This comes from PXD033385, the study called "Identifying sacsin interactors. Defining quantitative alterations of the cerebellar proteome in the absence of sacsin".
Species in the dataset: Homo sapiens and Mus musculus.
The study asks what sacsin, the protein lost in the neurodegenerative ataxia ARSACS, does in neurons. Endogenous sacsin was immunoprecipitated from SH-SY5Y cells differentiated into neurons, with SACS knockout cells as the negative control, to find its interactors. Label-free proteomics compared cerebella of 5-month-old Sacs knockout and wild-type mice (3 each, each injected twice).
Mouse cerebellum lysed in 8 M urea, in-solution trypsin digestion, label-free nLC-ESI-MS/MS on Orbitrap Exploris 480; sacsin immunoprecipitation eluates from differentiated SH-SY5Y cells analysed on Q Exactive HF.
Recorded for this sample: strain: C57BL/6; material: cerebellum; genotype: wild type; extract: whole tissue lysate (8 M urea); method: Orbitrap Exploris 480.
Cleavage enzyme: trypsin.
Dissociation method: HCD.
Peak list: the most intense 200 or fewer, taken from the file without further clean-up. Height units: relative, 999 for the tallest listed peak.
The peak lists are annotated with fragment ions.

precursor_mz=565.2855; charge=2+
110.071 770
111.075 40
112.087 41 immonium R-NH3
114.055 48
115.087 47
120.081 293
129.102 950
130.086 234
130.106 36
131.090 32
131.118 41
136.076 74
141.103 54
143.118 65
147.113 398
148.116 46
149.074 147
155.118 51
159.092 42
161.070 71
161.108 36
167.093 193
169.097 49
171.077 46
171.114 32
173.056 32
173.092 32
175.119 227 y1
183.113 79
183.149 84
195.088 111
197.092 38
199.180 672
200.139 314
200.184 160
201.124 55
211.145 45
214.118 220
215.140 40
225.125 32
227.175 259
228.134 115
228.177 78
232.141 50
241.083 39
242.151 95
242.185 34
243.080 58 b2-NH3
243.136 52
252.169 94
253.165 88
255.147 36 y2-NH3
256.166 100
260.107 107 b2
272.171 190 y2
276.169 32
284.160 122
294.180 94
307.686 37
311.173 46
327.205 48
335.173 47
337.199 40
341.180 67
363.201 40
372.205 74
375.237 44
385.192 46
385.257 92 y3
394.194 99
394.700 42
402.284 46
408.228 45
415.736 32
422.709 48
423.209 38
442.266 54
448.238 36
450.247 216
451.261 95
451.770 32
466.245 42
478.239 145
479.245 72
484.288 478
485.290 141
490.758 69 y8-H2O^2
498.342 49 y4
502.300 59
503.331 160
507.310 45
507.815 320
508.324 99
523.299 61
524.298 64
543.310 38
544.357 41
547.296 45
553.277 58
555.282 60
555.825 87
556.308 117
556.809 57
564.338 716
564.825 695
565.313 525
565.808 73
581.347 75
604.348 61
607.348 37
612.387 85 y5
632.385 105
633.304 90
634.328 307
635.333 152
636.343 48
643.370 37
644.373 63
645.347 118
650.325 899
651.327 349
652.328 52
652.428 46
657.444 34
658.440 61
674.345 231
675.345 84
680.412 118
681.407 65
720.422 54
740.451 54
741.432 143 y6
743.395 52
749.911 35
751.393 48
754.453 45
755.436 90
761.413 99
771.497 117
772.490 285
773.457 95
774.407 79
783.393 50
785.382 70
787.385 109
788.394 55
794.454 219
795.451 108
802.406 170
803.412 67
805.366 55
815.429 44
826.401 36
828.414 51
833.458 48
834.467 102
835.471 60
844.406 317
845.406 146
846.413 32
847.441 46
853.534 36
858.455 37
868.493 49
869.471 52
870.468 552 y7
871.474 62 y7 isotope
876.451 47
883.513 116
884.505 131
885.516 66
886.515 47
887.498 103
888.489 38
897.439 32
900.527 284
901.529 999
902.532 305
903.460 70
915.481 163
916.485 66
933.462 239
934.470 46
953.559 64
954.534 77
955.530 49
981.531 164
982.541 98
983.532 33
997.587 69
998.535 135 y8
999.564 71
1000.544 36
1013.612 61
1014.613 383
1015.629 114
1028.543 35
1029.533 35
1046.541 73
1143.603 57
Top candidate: MQEENIIPR
Chance of being right: 90%
Other possibilities: n/a
Monoisotopic mass: 1128.5597 Da; Error: -2.9 ppm; Explained intensity: 8%; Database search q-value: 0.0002; From protein: Leucine-rich PPR motif-containing protein, mitochondrial (Lrpprc, Q6PB66); Protein positions: 980-988; Protein's organism: Mus musculus; Precursor neutral mass: 1128.556 Da; Residues the ladder does not order: none